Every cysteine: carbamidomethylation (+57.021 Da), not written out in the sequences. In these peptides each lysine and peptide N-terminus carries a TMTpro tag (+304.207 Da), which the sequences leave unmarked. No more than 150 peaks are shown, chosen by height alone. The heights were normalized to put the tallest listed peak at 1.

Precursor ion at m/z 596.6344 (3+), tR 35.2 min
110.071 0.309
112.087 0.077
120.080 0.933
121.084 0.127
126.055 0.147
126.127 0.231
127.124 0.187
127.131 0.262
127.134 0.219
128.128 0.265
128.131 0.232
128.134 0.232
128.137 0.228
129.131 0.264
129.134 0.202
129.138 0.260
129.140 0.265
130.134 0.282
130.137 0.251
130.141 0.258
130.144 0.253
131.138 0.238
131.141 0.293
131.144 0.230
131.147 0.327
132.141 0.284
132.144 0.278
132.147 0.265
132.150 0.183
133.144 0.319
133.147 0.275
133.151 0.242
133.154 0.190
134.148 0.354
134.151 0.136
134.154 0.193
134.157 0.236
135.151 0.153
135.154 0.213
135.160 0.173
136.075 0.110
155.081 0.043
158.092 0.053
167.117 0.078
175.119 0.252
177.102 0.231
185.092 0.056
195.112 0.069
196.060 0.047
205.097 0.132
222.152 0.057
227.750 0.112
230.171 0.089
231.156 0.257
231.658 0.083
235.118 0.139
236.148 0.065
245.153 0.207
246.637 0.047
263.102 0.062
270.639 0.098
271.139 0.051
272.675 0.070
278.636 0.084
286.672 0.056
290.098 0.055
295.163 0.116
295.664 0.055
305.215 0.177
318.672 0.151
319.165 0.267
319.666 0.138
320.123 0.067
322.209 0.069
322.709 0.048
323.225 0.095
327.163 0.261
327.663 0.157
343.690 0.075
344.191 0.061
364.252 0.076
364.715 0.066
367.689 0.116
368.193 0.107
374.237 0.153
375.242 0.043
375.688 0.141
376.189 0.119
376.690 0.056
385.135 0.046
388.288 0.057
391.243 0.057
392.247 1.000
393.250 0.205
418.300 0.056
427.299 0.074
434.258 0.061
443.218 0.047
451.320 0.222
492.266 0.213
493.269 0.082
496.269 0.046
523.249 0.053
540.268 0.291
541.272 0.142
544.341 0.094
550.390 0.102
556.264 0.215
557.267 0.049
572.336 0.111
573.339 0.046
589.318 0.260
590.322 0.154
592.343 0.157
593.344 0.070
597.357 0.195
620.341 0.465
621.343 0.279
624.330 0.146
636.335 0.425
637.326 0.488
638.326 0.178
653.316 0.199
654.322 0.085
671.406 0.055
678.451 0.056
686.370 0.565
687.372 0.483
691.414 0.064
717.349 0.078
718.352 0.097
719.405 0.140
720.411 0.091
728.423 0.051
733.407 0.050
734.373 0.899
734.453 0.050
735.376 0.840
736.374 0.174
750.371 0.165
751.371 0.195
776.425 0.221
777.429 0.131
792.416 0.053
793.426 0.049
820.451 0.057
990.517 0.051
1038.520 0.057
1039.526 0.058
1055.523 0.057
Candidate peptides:
#1 SPM(+15.99)VGFDPPPHMR	more likely than not
#2 SPMVGFDPPPHM(+15.99)R	less likely
Localization is not certain.
From protein: Transducin-like enhancer protein 1 (TLE1, Q04724)
Species: Homo sapiens
Observed mass: 1786.881 Da
Annotated peaks (top candidate):
175.12: y1
443.22: y3
540.27: y4
270.64: y4 2+
637.33: y5
319.17: y5 2+
734.37: y6
367.69: y6 2+
392.25: b1
636.34: b3
792.42: b5
158.09: y1-NH3
523.25: y4-NH3
717.35: y6-NH3
572.34: b3-CH4SO
671.41: b4-CH4SO
728.42: b5-CH4SO
990.52: b7-CH4SO
364.25: a1
320.12: GFD internal
110.07: immonium H
112.09: immonium R-NH3
120.08: immonium F
305.22: intact tag
126.13: reporter
127.12: reporter
127.13: reporter
127.13: reporter
128.13: reporter
128.13: reporter
128.13: reporter
128.14: reporter
129.13: reporter
129.13: reporter
129.14: reporter
129.14: reporter
130.13: reporter
130.14: reporter
130.14: reporter
130.14: reporter
131.14: reporter
131.14: reporter
131.14: reporter
131.15: reporter
132.14: reporter
132.14: reporter
132.15: reporter
132.15: reporter
133.14: reporter
133.15: reporter
133.15: reporter
133.15: reporter
134.15: reporter
134.15: reporter
134.15: reporter
134.16: reporter
135.15: reporter
135.15: reporter
135.16: reporter
121.08: immonium F isotope
271.14: y4 2+ isotope
319.67: y5 2+ isotope
368.19: y6 2+ isotope
393.25: b1 isotope
541.27: y4 isotope
573.34: b3-CH4SO isotope
638.33: y5 isotope
735.38: y6 isotope
736.37: y6 2nd isotope
793.43: b5 isotope

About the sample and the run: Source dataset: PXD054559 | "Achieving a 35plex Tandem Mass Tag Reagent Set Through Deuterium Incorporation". Organism(s): Homo sapiens. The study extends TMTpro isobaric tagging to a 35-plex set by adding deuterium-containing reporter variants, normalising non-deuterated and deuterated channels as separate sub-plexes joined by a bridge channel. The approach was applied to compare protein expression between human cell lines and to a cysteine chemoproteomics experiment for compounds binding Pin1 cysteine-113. Peptides were generated by digestion with trypsin. The peptide ions were fragmented by HCD.